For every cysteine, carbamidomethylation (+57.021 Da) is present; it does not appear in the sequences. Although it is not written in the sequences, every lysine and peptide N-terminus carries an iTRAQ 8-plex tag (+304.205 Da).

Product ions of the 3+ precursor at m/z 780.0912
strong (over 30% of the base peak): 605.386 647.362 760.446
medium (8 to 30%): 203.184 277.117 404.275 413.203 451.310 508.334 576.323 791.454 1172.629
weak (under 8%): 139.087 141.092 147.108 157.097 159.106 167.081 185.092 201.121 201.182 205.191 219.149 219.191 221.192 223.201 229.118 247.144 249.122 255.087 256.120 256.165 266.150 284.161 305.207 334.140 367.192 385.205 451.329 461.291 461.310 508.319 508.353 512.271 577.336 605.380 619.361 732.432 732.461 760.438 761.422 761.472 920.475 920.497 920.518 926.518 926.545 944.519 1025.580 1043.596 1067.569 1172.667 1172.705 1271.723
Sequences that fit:
* VGDAIPSVEVFEGEPGK (99%)
Modifications: only the fixed ones | Molecular formula: C91[13C]14H168N24[15N]2O33 | Theoretical neutral mass: 2337.2678 Da | Mass error: -6.8 ppm | Matched intensity: 75% | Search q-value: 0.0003 | Source protein: Peroxiredoxin-5, mitochondrial (Prdx5, P99029) | Location: 54-70 | Measured neutral mass: 2337.252 Da
Peak labels: y1 (451.310), y2 (508.334), y3 (605.386), y5 (791.454), y6 (920.497), y7 (1067.569), b1 (404.275), b2 (461.310), b3 (576.323), b4 (647.362), b5 (760.446), b7 (944.519), b8 (1043.596), b9 (1172.629), b10 (1271.723), b7-H2O (926.518), b8-H2O (1025.580), PS-CO internal (157.097), PS-H2O internal (167.081), PS internal (185.092), VE-CO internal (201.121), VF-CO internal (219.149), VE internal (229.118), VF internal (247.144), FE-CO internal (249.122), PSV-H2O internal (266.150), FE internal (277.117), PSV internal (284.161), PSVE internal (413.203), PSVEV internal (512.271)

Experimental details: The biological material was derived from Mus musculus. Sample conditions: material: cultured fibroblast cells; time: 24 h treatment; medium: DMEM with 10% fetal bovine serum; mixed in run: normal NIH-3T3 and Ras-transformed NIH-3T3 cells treated with vehicle (DMSO), geldanamycin, PU-H71 or pochoxime A. Proteins were proteolysed with trypsin. Instrument used: TripleTOF 5600.